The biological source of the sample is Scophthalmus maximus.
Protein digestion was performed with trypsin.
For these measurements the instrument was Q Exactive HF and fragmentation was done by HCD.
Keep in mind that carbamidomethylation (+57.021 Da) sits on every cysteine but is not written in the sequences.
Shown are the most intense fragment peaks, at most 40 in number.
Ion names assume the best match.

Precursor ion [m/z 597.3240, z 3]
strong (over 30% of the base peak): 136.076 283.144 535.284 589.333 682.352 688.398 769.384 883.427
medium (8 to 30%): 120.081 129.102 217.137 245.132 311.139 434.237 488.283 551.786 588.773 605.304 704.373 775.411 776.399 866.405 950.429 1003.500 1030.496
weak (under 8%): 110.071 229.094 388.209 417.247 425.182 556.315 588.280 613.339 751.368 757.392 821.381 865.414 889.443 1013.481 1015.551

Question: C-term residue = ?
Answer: Lysine, written K.

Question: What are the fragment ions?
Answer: 417.25 is y4; 488.28 is y5 +A; 589.33 is y6 +T; 688.40 is y7 +V; 1015.55 is y11; 605.30 is b5; 704.37 is b6 +V; 775.41 is b7 +A; 388.21 is b7^2; 1003.50 is b10 +GGN; 551.79 is b11^2 +V; 129.10 is y1-H2O; 535.28 is y12-NH3^2; 588.28 is b5-NH3; 757.39 is b7-H2O; 229.09 is internal-GGN; 110.07 is immonium H

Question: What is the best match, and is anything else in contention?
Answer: HPELQVAGGNVVTAAQAK
ID confidence: firm
Probably co-isolated: YFNSFTTTGR (2+), giving 311.14 is b2; 425.18 is b3; 434.24 is y4; 682.35 is y6; 769.38 is y7; 883.43 is y8; 1030.50 is y9